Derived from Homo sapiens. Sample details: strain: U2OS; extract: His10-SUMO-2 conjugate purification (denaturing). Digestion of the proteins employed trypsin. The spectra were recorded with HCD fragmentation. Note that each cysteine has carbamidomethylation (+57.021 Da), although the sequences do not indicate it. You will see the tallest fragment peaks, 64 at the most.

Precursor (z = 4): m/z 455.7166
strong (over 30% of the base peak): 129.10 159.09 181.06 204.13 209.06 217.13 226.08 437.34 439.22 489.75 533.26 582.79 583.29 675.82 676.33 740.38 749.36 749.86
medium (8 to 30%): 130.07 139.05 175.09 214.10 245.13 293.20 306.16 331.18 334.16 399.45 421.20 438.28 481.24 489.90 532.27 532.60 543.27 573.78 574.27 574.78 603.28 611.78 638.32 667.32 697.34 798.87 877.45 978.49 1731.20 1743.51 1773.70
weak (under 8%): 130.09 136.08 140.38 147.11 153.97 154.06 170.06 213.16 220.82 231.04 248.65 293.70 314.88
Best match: [Gln->pyro-Glu]-QNPFWWTHQRHDGK
Match confidence: 0.99
Also possible: none found
Modified residues: cyclisation to pyroglutamate on the N-terminus; Chemical formula: C84H110N26O21; Precursor mass error: +1.9 ppm; Share of listed intensity explained: 69%; Bond coverage: 9 of 13; Taxon: Homo sapiens
Peak labels:
y1 +K 147.11
y2 +G 204.13
y6 740.38
y7 +H 877.45
y7^2 439.22
y8 +T 978.49
y8^2 489.75
y9^2 +W 582.79
y10^2 +W 675.82
y11^2 +F 749.36
y12^4 +P 399.45
b2 +[Gln->pyro-Glu]-QN 226.08
y1-H2O 129.10
y1-NH3 130.09
y8-NH3^2 481.24
y9-H2O^2 573.78
y9-NH3^2 574.27
y10-NH3^2 667.32
b2-NH3 209.06
internal PF-CO 217.13
internal PF 245.13
internal FW-CO 306.16
internal FW 334.16
immonium W 159.09
y9-NH3^2+i 574.78
y9^2+i 583.29
y10^2+i 676.33
y11^2+i 749.86